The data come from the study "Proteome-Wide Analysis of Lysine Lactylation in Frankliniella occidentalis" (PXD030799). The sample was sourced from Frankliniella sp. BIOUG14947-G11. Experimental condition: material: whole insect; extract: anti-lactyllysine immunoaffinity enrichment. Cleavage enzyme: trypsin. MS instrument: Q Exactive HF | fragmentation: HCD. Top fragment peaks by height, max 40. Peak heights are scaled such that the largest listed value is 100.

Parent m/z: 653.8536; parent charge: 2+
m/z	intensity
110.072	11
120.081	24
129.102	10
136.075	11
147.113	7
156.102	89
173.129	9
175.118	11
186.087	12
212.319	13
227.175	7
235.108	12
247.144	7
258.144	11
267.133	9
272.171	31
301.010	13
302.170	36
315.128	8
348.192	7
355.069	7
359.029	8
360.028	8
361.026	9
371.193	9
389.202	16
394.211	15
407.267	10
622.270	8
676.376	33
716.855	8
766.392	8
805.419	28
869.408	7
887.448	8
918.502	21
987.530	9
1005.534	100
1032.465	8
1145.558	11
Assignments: 175.118 y(1); 272.171 y(2); 676.376 y(6); 805.419 y(7); 918.502 y(8); 1005.534 y(9); 302.170 b(2); 389.202 b(3); 394.211 y(7)-H2O++; 987.530 y(9)-H2O; 371.193 b(3)-H2O; 235.108 int YA; 348.192 int YAI; 136.075 immonium Y
Proposed sequence: TK(lac)SLEGYAIPR (confidence 0.90)
Modifications: lactylation on K2
Theoretical neutral mass: 1305.6929 Da
Error: -0.2 ppm
Share of listed intensity explained: 51%
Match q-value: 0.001
From protein: Pyruvate dehydrogenase E1 component subunit beta (LOC113204862, A0A9C6TPB0)
Protein positions: 342-352